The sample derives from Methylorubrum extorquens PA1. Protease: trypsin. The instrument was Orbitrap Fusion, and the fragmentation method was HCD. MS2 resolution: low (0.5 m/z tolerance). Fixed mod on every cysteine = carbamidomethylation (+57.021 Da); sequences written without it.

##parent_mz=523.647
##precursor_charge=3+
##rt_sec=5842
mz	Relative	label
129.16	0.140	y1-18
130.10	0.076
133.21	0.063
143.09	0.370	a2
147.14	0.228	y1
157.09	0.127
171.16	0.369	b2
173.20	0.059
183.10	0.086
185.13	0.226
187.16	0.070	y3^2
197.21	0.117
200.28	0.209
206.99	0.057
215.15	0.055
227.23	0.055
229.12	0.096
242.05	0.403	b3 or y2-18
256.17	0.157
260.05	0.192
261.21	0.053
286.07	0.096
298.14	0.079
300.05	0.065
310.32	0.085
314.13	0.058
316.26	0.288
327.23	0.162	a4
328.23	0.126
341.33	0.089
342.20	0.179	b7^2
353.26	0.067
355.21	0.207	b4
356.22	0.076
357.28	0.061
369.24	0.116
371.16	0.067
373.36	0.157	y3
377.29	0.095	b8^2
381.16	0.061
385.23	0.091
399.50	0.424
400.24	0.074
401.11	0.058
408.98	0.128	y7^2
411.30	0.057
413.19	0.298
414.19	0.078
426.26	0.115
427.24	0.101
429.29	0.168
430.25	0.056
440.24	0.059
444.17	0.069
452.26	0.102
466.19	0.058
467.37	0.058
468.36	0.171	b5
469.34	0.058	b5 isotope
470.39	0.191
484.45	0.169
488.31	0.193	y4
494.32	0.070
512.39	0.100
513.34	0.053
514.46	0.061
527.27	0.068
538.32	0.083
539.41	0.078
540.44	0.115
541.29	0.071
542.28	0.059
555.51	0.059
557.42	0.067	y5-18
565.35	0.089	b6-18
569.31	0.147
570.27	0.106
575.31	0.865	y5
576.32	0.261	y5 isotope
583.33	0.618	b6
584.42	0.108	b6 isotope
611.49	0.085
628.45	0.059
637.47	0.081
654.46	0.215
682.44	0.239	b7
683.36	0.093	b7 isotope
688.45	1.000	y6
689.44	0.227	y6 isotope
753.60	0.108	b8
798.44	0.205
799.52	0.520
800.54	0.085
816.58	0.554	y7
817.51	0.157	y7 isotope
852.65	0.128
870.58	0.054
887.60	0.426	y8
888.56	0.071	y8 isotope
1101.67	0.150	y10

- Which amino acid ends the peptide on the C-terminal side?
  Lysine, i.e. K.

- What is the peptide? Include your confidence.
  * VAALLDVAQISDIIK | 99%

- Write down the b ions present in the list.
  b2, b4, b5, b6, b7 and b8.

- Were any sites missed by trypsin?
  Zero missed sites.